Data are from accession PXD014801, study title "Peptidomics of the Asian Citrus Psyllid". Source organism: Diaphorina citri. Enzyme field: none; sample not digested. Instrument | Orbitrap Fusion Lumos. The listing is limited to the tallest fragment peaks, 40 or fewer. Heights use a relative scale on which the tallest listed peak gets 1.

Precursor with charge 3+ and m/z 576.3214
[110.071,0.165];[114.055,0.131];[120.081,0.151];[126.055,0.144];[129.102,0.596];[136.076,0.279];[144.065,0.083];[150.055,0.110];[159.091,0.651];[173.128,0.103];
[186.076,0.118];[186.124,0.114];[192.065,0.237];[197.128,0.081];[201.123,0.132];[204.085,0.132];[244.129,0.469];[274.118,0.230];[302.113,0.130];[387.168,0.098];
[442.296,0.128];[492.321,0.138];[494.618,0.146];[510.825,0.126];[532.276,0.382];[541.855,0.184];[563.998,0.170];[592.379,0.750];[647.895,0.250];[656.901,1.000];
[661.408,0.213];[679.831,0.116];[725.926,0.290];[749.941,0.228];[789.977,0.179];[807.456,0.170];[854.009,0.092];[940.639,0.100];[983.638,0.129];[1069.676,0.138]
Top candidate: (ac)-ADWETVTILRKKPQ
P(correct): 0.99
Competing matches: none in contention
PTMs: acetylation on the N-terminus; Formula: C78H127N21O23; Share of listed intensity explained: 53%; Bond coverage: 7 of 13; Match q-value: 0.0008; Observed mass: 1725.942 Da; Residues whose order the peaks leave open: T7-K12, P13-Q14
Labelled peaks:
[110.071,0.165] <?>;[114.055,0.131] <b1>;[120.081,0.151] <?>;[126.055,0.144] <?>;[129.102,0.596] <?>;[136.076,0.279] <?>;[144.065,0.083] <?>;[150.055,0.110] <?>;[159.091,0.651] <immonium W>;[173.128,0.103] <int(TV-CO)>;
[186.076,0.118] <?>;[186.124,0.114] <?>;[192.065,0.237] <?>;[197.128,0.081] <?>;[201.123,0.132] <int(TV)>;[204.085,0.132] <?>;[244.129,0.469] <y2>;[274.118,0.230] <int(DW-CO)>;[302.113,0.130] <int(DW)>;[387.168,0.098] <a3>;
[442.296,0.128] <?>;[492.321,0.138] <y8++>;[494.618,0.146] <?>;[510.825,0.126] <?>;[532.276,0.382] <?>;[541.855,0.184] <y9++>;[563.998,0.170] <?>;[592.379,0.750] <y10++>;[647.895,0.250] <y11-H2O++>;[656.901,1.000] <y11++>;
[661.408,0.213] <?>;[679.831,0.116] <?>;[725.926,0.290] <?>;[749.941,0.228] <y12++>;[789.977,0.179] <?>;[807.456,0.170] <y13++>;[854.009,0.092] <?>;[940.639,0.100] <?>;[983.638,0.129] <y8>;[1069.676,0.138] <?>